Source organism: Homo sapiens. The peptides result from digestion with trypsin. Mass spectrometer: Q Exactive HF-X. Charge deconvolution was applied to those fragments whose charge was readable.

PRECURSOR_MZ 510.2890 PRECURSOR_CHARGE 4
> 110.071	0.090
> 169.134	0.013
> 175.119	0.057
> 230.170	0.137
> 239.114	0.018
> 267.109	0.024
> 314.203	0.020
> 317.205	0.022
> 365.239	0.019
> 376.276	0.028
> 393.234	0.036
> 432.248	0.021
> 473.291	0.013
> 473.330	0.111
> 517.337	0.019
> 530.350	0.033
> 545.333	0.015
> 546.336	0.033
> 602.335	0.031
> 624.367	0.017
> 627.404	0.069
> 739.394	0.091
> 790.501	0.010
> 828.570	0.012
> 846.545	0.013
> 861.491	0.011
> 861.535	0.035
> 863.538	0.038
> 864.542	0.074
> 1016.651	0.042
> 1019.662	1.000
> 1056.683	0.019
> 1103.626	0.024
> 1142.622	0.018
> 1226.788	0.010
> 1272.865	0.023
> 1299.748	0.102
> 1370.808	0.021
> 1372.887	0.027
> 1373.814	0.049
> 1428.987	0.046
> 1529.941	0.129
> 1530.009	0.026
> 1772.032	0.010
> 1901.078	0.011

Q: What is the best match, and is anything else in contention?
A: HEK[TMT6plex]DPVLEK[TMT6plex]EAER
Chance of being right: 99%
Lower-ranked matches: none found

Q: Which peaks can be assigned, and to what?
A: 110.071 is imm(H), 175.119 is y1, 230.170 is tag ion, 239.114 is a2, 267.109 is b2, 624.367 is b3, 739.394 is b4, 861.491 is y5, 1103.626 is y7, 1299.748 is y9, 1772.032 is y11, 1901.078 is y12

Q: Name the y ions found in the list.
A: y1, y5, y7, y9, y11 and y12.

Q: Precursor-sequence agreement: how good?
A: +0.4 ppm, based on a calculated m/z of 510.2888.

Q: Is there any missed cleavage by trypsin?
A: Number missed: 2, directly after K3 and K9.